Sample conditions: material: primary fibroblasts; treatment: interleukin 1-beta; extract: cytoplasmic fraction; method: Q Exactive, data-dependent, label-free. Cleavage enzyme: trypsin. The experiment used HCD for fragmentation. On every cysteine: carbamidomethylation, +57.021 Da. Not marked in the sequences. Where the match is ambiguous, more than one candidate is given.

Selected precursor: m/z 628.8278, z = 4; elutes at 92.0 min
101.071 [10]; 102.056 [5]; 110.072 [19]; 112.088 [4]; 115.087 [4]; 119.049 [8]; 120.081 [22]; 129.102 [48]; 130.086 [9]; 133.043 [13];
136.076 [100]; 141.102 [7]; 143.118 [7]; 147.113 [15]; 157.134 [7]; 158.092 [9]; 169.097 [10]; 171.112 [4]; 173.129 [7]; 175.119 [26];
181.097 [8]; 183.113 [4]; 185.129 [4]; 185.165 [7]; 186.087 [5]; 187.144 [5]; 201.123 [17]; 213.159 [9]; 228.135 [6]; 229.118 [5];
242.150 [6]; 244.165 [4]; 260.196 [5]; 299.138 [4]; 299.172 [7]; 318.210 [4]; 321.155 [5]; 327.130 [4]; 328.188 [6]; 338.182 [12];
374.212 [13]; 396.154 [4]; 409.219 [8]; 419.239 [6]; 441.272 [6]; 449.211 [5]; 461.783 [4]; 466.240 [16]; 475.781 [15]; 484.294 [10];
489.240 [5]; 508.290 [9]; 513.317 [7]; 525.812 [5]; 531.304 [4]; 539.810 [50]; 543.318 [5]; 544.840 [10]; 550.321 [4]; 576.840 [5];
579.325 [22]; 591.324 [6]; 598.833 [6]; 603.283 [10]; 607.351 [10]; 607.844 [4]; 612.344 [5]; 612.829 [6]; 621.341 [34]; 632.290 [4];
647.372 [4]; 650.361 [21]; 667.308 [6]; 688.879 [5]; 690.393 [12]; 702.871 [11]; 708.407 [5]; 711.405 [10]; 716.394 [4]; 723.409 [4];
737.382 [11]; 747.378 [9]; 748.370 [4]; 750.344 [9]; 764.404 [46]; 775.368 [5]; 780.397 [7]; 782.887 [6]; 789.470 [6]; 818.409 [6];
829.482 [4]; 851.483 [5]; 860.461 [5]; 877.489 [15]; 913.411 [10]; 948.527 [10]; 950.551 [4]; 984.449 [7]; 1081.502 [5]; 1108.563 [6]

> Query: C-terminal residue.
Arginine [R].

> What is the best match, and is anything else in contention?
RKQHLSSLQYYCALNALQYR - very high

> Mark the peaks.
101.07 immonium Q, 110.07 immonium H, 112.09 immonium R-NH3, 133.04 immonium C(cam), 136.08 immonium Y, 157.13 internal AL-CO, 158.09 y1-NH3, 173.13 internal LS-CO, 175.12 y1, 183.11 internal LS-H2O, 185.13 internal AL, 186.09 internal NA, 201.12 internal LS, 228.14 internal LN, 242.15 internal LQ, 299.17 internal ALN, 321.16 y2-NH3, 338.18 y2, 419.24 b7++, 449.21 y3-NH3, 466.24 y3, 475.78 b8++, 539.81 b9++, 550.32 b4, 579.33 y4, 612.83 b10-NH3++, 621.34 b10++, 650.36 y5, 702.87 b11++, 747.38 y6-NH3, 764.40 y6, 782.89 b12++, 818.41 b13++, 860.46 y7-NH3, 877.49 y7, 948.53 y8, 950.55 b8, 1108.56 y9

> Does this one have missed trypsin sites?
2, C-terminal to R1 and K2.